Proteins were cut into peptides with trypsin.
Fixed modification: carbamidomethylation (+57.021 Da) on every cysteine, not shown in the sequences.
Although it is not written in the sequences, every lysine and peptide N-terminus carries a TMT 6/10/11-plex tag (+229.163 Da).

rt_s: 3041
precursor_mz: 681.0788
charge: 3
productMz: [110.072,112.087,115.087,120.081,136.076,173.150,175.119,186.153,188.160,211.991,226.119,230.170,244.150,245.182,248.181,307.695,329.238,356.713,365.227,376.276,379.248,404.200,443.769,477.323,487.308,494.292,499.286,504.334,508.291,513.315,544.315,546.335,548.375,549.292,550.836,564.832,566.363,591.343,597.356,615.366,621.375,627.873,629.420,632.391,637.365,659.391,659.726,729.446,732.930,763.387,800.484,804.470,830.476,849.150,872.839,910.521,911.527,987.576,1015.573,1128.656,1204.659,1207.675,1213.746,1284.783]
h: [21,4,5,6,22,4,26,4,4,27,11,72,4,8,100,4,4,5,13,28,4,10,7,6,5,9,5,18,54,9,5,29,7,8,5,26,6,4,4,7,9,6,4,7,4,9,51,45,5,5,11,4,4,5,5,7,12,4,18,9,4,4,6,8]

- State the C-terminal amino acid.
  K (lysine).

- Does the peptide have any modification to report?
  No, none to report.

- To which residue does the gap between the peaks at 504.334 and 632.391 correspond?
  Here the gap is 128.057, a match for glutamine (Q) with its residue mass of 128.059.

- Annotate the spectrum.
  230.17 whole tag, 508.29 b8++, 729.45 y4, 376.28 y1, 564.83 b9++, 504.33 y2, 1015.57 b8, 365.23 y4++, 800.48 y5, 621.38 b10++, 1128.66 b9, 443.77 b7++, 632.39 y3, 615.37 y3-NH3, 499.29 b8-H2O++, 487.31 y2-NH3, 356.71 y4-NH3++, 987.58 a8, 112.09 imm(R-NH3)

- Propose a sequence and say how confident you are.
  RSAGAITELLAPQQK 0.99